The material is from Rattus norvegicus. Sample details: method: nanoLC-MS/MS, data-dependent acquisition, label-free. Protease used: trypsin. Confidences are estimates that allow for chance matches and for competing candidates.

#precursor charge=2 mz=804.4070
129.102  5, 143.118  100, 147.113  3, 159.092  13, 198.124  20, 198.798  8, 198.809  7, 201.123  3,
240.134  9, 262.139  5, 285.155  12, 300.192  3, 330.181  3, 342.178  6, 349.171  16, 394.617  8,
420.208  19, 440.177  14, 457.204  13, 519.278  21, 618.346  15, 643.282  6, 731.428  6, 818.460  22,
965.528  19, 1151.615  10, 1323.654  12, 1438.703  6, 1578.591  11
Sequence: [+57.0215]-LNGDWFSIVVASDK
How sure: likely
Could also be: none
Fragment assignments:
mz,ion
129.10,y1-H2O
143.12,a1
147.11,y1
159.09,W immonium
201.12,int SI
262.14,y2
285.16,b2
300.19,int SIV
342.18,b3
349.17,y3
420.21,y4
440.18,b4-NH3
457.20,b4
519.28,y5
618.35,y6
643.28,b5
731.43,y7
818.46,y8
965.53,y9
1151.62,y10
1323.65,y12